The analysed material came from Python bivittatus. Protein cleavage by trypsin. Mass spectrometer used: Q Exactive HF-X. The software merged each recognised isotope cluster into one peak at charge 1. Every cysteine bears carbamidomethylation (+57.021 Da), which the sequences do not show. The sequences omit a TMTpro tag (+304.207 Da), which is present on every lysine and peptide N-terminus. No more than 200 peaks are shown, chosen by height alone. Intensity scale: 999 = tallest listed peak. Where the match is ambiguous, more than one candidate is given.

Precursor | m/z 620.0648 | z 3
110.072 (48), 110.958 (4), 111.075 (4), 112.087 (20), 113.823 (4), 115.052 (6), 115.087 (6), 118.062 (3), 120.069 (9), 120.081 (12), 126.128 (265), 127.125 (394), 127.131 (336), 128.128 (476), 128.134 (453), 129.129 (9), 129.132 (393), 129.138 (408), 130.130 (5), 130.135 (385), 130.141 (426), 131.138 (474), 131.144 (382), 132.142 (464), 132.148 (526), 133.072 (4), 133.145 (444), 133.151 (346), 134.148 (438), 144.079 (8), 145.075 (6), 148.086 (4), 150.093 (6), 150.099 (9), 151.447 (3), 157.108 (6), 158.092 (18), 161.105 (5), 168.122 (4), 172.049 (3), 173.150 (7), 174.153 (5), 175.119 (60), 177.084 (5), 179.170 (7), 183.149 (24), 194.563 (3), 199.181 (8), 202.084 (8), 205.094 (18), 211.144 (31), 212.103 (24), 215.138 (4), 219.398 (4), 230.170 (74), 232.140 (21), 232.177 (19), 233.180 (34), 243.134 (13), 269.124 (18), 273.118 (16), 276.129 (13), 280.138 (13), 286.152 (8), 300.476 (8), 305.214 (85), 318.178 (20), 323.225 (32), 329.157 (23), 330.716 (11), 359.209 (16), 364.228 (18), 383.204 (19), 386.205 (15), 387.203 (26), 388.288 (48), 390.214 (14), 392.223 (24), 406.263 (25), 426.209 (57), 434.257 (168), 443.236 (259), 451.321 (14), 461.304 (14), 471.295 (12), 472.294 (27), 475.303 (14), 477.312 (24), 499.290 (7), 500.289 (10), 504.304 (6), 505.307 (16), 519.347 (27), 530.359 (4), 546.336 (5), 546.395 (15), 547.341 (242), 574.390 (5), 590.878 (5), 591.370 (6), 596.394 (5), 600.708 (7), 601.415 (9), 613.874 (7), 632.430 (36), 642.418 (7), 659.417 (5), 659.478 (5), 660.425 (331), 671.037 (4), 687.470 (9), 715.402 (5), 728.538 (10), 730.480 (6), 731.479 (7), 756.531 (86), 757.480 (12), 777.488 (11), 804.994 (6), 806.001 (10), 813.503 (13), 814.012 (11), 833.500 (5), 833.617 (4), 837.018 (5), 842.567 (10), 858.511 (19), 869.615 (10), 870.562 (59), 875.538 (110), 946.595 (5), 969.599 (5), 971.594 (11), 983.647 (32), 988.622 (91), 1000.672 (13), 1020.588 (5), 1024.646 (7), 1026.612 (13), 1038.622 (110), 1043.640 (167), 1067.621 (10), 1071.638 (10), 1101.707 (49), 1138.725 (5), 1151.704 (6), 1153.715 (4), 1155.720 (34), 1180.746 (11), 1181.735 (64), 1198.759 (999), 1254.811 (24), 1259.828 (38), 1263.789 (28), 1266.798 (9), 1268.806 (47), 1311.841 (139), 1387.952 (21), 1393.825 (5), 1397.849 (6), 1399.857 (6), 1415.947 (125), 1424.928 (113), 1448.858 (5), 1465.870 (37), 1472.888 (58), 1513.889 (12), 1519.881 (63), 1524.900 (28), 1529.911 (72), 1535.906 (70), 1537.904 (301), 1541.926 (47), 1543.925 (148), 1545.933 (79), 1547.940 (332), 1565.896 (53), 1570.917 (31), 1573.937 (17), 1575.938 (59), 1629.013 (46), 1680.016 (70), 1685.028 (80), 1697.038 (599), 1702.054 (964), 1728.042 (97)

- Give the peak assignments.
  - 175.119: y1 +R
- 232.140: y2 +G
- 443.236: y4 +PN
- 875.538: y5 +K
- 988.622: y6 +L
- 1101.707: y7 +L
- 1198.759: y8 +P
- 1311.841: y9 +L
- 1424.928: y10 +L
- 434.257: b1 +E
- 547.341: b2 +L
- 660.425: b3 +L
- 757.480: b4 +P
- 870.562: b5 +L
- 983.647: b6 +L
- 1415.947: b7 +K
- 157.108: y1-H2O
- 158.092: y1-NH3
- 329.157: y3-NH3
- 426.209: y4-NH3
- 858.511: y5-NH3
- 971.594: y6-NH3
- 1181.735: y8-NH3
- 591.370: y8-NH3^2
- 642.418: b3-H2O
- 406.263: a1
- 519.347: a2
- 632.430: a3
- 842.567: a5
- 1387.952: a7
- 269.124: internal PNG
- 659.478: internal LLK
- 756.531: internal PLLK
- 112.087: imm. R-NH3
- 305.214: intact tag
- 126.128: tag reporter
- 127.125: tag reporter
- 127.131: tag reporter
- 128.128: tag reporter
- 128.134: tag reporter
- 129.129: tag reporter
- 129.132: tag reporter
- 129.138: tag reporter
- 130.130: tag reporter
- 130.135: tag reporter
- 130.141: tag reporter
- 131.138: tag reporter
- 131.144: tag reporter
- 132.142: tag reporter
- 132.148: tag reporter
- 133.145: tag reporter
- 133.151: tag reporter
- 134.148: tag reporter

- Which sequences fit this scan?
  ELLPLLKPNGR
Certainty: 99%